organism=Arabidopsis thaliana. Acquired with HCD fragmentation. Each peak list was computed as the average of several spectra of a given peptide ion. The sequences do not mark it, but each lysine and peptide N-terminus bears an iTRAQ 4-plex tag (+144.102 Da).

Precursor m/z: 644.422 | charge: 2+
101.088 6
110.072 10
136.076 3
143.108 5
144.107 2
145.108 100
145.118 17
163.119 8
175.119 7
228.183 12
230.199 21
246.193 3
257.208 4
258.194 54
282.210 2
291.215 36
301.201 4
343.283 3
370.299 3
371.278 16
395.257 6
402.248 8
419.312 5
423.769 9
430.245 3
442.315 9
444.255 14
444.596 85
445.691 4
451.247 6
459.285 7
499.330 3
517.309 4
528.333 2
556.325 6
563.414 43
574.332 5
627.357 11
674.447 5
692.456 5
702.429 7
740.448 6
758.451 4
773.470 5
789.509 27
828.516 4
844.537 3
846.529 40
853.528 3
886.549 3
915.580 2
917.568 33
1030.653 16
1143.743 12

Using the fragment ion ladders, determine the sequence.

The 2+ precursor ion, m/z 644.422, has neutral mass 1286.829 Da.

y series | from C-terminus | start H2O + H+ (19.018):
y1 291.215: +272.197 = K(+144.10)
y2 563.414: +272.199 = K(+144.10)
y3 692.456: +129.042 = E
y4 789.509: +97.053 = P
y5 846.529: +57.020 = G
y6 917.568: +71.039 = A
y7 1030.653: +113.085 = L/I
Final y -> MH+: 257.18 = L/I with the terminal +144.10

b fragments, read from the N-terminus, starting with one proton (1.007):
b1 258.194: +257.187 = L/I with the terminal +144.10
b2 371.278: +113.084 = L/I
b3 442.315: +71.037 = A

Match: IIAGPEKK, calculated mass 1286.829 Da. The masses do not tell L from I, so that choice is not read from the ladders.

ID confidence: almost certain
Peaks accounted for: 291.215 (y1); 563.414 (y2); 692.456 (y3); 789.509 (y4); 395.257 (y4(2+)); 846.529 (y5); 423.769 (y5(2+)); 917.568 (y6); 459.285 (y6(2+)); 1030.653 (y7); 258.194 (b1); 371.278 (b2); 442.315 (b3); 674.447 (y3-18); 828.516 (y5-18); 230.199 (a1); 343.283 (a2); 402.248 (int EK); 556.325 (int GPEK); 145.108 (tag ion)